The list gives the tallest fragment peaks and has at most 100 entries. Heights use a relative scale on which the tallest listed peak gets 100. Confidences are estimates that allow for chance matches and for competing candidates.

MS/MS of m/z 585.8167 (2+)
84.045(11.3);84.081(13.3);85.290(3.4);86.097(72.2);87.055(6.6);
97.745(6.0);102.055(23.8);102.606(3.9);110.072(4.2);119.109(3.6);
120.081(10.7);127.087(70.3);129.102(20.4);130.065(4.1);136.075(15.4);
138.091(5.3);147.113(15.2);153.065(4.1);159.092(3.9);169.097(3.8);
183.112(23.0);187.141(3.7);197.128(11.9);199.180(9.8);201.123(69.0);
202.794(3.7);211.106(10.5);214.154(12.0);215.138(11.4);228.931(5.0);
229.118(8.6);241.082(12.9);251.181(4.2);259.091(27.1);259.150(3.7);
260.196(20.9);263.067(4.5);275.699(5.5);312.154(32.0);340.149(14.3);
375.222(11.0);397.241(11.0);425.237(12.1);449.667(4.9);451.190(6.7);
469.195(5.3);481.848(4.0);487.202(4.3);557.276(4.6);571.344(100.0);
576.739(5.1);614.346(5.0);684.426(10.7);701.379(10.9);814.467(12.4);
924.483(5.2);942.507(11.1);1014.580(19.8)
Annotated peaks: 147.113: y_1+ | 260.196: y_2+ | 375.222: y_3+ | 571.344: y_5+ | 684.426: y_6+ | 942.507: y_8+ | 229.118: b_2+ | 487.202: b_4+ | 129.102: y_1-H2O+ | 211.106: b_2-H2O+ | 340.149: b_3-H2O+ | 469.195: b_4-H2O+ | 102.055: a_1+ | 201.123: a_2+ | 197.128: internal-PV | 241.082: internal-EE-H2O | 259.091: internal-EE | 312.154: internal-PVD | 425.237: internal-IPVD | 84.045: E-H2O immonium | 84.081: K-NH3 immonium | 86.097: L/I immonium
Top hit: EVEEIPVDIK (almost certain, 99%)
PTMs: none; Molecular formula: C52H87N11O19; Mass error: +0.7 ppm; Backbone bonds with an ion: 6 of 9; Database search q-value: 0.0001; Observed mass: 1169.619 Da; Residues whose order the peaks leave open: E1-V2, P6-V7

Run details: Sample organism: Flavobacterium johnsoniae. Recorded for this sample: strain: CJ1827 (streptomycin-resistant derivative of ATCC 17061); material: cell lysate; medium: Casitone Yeast Extract (CYE); extract: anti-GFP co-immunoprecipitation after DSSO cross-linking. Digestion of the proteins employed trypsin. Source instrument: Q Exactive Plus. These are deconvoluted peaks, so an ion of higher charge, the precursor included, can appear at its 1+ m/z.